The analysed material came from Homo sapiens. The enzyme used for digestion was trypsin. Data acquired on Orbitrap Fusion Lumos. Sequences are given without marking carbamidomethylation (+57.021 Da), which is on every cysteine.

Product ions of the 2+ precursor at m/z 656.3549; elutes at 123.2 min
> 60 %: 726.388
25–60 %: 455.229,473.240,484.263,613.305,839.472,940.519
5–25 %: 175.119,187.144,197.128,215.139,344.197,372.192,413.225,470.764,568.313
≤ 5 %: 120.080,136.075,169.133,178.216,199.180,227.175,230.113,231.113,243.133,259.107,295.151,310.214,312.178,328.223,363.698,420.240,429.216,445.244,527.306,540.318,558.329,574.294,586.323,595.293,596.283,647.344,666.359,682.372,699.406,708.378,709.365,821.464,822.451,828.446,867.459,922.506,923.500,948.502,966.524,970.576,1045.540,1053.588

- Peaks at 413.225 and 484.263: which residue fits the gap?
  Peak-to-peak difference 71.038; matches alanine (A), residue mass 71.037.

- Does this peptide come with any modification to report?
  Yes, record cyclisation to pyroglutamate on the N-terminus.

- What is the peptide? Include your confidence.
  * (-17.03)-QFITILEATHR (confidence 99%)

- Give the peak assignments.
  120.08 -> Imm-F | 175.12 -> y1 | 187.14 -> internal IT-CO | 197.13 -> internal IT-H2O | 199.18 -> internal IL-CO | 215.14 -> internal IT | 227.18 -> internal IL | 231.11 -> a2 | 243.13 -> internal LE | 259.11 -> b2 | 295.15 -> y2-NH3 | 310.21 -> internal ITI-H2O | 312.18 -> y2 | 328.22 -> internal ITI | 344.20 -> a3 | 363.70 -> y6^2 | 372.19 -> b3 | 413.23 -> y3 | 420.24 -> y7^2 | 445.24 -> a4 | 455.23 -> b4-H2O | 470.76 -> y8^2 | 473.24 -> b4 | 484.26 -> y4 | 527.31 -> y9^2 | 558.33 -> a5 | 568.31 -> b5-H2O | 586.32 -> b5 | 595.29 -> y5-H2O | 596.28 -> y5-NH3 | 613.31 -> y5 | 647.34 -> p-H2O^2 | 699.41 -> b6 | 708.38 -> y6-H2O | 709.37 -> y6-NH3 | 726.39 -> y6 | 821.46 -> y7-H2O | 822.45 -> y7-NH3 | 828.45 -> b7 | 839.47 -> y7 | 922.51 -> y8-H2O | 923.50 -> y8-NH3 | 940.52 -> y8

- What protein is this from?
  Phosphatidylserine lipase ABHD16A (ABHD16A, O95870), residues 126 to 136.

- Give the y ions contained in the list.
  y1, y2, y3, y4, y5, y6, y7, y8 and y9.

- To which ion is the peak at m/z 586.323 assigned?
  That's b5 at m/z 586.323, in other words the first 5 residues (QFITI), charge 1+.

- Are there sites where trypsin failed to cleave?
  No.